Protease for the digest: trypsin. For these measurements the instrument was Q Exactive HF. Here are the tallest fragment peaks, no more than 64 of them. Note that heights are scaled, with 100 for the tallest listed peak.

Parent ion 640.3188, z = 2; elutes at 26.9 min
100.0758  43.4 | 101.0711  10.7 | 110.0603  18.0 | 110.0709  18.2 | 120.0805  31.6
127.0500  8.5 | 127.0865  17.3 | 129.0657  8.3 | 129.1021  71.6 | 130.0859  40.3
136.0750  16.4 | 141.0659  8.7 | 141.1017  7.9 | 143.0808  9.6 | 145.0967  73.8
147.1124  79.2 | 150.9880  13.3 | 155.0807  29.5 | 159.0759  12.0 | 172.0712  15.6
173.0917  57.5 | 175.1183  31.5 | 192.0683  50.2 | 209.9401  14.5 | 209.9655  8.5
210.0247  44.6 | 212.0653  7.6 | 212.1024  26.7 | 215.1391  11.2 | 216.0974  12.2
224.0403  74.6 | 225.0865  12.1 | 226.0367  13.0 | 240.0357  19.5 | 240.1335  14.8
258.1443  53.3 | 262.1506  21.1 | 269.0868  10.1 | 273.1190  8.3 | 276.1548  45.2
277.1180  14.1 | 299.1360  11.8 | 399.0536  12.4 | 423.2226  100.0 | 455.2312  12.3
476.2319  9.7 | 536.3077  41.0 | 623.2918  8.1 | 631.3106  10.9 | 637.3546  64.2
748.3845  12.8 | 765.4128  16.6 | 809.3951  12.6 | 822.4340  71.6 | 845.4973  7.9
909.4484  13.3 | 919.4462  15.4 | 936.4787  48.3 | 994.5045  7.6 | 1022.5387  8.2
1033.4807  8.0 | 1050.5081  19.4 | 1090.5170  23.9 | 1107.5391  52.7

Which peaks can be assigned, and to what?
m/z 147.1124: y1 +K
m/z 276.1548: y2 +E
m/z 423.2226: y3 +F
m/z 536.3077: y4 +L
m/z 637.3546: y5 +T
m/z 765.4128: y6 +Q
m/z 822.4340: y7 +G
m/z 936.4787: y8 +N
m/z 1107.5391: y10 +GN
m/z 173.0917: b2 +AT
m/z 129.1021: y1-H2O
m/z 130.0859: y1-NH3
m/z 258.1443: y2-H2O
m/z 748.3845: y6-NH3
m/z 919.4462: y8-NH3
m/z 1090.5170: y10-NH3
m/z 155.0807: b2-H2O
m/z 212.1024: b3-H2O
m/z 145.0967: a2
m/z 631.3106: p-H2O++
m/z 141.0659: internal TG-H2O
m/z 159.0759: internal TG
m/z 172.0712: internal GN
m/z 215.1391: internal TL
m/z 273.1190: internal TGN
m/z 277.1180: internal FE
m/z 101.0711: Q immonium
m/z 120.0805: F immonium

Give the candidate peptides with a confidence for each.
ATGNNGQTLFEK
P(correct): 0.99